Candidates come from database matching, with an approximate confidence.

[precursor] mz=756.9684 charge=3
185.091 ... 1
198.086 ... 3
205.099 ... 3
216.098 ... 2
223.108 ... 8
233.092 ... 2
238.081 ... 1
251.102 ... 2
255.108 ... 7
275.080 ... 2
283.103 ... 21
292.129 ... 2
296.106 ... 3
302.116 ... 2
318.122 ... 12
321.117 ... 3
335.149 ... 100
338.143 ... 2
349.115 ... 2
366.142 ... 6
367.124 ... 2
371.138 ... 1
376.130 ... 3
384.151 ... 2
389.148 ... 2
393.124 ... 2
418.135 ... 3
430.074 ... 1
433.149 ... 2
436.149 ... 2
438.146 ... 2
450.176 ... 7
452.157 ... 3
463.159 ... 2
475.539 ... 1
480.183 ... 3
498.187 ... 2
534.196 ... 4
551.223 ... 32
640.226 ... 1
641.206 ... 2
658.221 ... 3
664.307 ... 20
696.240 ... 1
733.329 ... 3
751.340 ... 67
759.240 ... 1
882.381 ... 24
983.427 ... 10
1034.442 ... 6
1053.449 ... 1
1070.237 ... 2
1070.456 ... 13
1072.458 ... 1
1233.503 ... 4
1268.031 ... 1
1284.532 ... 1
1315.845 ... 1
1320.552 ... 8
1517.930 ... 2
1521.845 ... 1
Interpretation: N[-17.0265]GQTNC[+57.0215]YQSYSTMSITDC[+57.0215]R
Confidence: 0.70
Other possibilities: none in contention
Observed mass: 2267.883 Da
Explained peaks: 198.086 = int TN-H2O, 216.098 = int TN, 223.108 = int SY-CO, 233.092 = int SY-H2O, 251.102 = int SY, 255.108 = a(3), 275.080 = int NC[+57.0215], 283.103 = b(3), 292.129 = int YQ, 318.122 = y(2)-NH3, 335.149 = y(2), 366.142 = b(4)-H2O, 367.124 = b(4)-NH3, 376.130 = int TNC[+57.0215], 384.151 = b(4), 433.149 = y(3)-NH3, 438.146 = int NC[+57.0215]Y, 450.176 = y(3), 452.157 = int C[+57.0215]YQ, 480.183 = b(5)-H2O, 534.196 = y(4)-NH3, 551.223 = y(4), 658.221 = b(6), 664.307 = y(5), 733.329 = y(6)-H2O, 751.340 = y(6), 882.381 = y(7), 983.427 = y(8), 1070.456 = y(9), 1320.552 = y(11)

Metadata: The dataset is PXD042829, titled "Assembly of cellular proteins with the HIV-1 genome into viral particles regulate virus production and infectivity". Sample origin: Homo sapiens. Sample details: strain: SupT1; material: virion RNA interactome capture eluate (oligo(dT) capture of purified viral particles). The enzyme used for digestion was trypsin. The instrument in this experiment was Q Exactive. These are deconvoluted peaks, so an ion of higher charge, the precursor included, can appear at its 1+ m/z.